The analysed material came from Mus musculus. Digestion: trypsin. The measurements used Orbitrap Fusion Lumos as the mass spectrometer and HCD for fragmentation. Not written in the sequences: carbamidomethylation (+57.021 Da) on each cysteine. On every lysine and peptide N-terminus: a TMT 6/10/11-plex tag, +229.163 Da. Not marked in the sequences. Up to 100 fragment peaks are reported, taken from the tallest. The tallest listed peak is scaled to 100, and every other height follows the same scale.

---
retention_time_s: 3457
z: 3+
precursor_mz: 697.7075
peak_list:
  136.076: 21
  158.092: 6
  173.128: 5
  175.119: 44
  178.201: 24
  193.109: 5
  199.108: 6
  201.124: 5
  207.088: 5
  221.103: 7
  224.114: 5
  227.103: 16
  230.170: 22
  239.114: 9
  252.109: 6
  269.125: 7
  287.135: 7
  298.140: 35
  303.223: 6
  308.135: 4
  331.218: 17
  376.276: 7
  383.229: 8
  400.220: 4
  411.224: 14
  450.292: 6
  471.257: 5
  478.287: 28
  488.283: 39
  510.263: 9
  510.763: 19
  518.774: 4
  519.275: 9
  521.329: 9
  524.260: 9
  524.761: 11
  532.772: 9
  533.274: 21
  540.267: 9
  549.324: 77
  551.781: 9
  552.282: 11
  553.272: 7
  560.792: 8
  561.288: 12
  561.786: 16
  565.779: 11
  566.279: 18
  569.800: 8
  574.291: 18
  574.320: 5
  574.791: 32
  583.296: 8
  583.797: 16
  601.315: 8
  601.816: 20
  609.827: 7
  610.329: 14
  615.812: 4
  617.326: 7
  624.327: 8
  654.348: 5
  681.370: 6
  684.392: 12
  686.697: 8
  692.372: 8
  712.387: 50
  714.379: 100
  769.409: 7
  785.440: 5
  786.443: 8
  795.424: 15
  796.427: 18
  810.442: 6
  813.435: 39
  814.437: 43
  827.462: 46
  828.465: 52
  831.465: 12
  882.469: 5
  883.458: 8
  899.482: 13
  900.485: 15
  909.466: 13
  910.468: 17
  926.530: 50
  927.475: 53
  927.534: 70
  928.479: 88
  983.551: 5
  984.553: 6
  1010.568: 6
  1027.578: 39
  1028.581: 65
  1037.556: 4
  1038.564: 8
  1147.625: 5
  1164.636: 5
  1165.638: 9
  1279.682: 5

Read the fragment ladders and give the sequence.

Precursor m/z = 697.7075, charge = 3+, neutral mass = 2090.101 Da.

Take water plus a proton (19.018) as the start and read the y series from the C-terminus:
y1 175.119: +156.101 = R
y? 488.283: +313.164 = unidentified residues
y? 617.326: +129.043 = E
y? 714.379: +97.053 = P
y? 827.462: +113.083 = L/I
y? 926.530: +99.068 = V
y? 1027.578: +101.048 = T
y? 1164.636: +137.058 = H
From the final y ion to the whole peptide (MH+): 926.47 = unidentified residues

The b series goes from the N-terminus, and its starting value is a proton (1.007):
b1 331.218: +330.211 = T with the terminal +229.16
b2 478.287: +147.069 = F
b3 549.324: +71.037 = A
b4 712.387: +163.063 = Y
b5 813.435: +101.048 = T
b6 927.475: +114.040 = N

These singly charged ions give only part of the sequence: TFAYTNHTVLPE[313.164]R. L is written for L/I.

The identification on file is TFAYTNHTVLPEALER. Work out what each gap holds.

The gap of 313.164 is ALE, calculated 313.164.
Whole peptide: calculated 2090.100 Da, measured 2090.101.

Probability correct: 0.99
Fragment annotation: 136.08 (imm. Y), 158.09 (y1-NH3), 173.13 (internal TV-CO), 175.12 (y1), 199.11 (internal PE-CO), 201.12 (internal TV), 221.10 (internal HT-H2O), 224.11 (internal NH-CO), 227.10 (internal PE), 230.17 (whole tag), 239.11 (internal HT), 252.11 (internal NH), 287.14 (y2-NH3), 298.14 (internal PEA), 303.22 (a1), 331.22 (b1), 400.22 (y3-NH3), 411.22 (internal LPEA), 450.29 (a2), 471.26 (y4-NH3), 478.29 (b2), 488.28 (y4), 521.33 (a3), 524.26 (b7-NH3++), 524.76 (b7-NH3++ isotope), 532.77 (b7++), 540.27 (internal PEALE), 549.32 (b3), 574.29 (b8-H2O++), 583.30 (b8++), 617.33 (y5), 681.37 (y12-H2O++), 684.39 (a4), 712.39 (b4), 714.38 (y6), 785.44 (a5), 795.42 (b5-H2O), 810.44 (y7-NH3), 813.44 (b5), 827.46 (y7), 899.48 (a6), 900.49 (a6 isotope), 909.47 (b6-H2O), 926.53 (y8), 927.48 (b6), 1027.58 (y9), 1164.64 (y10)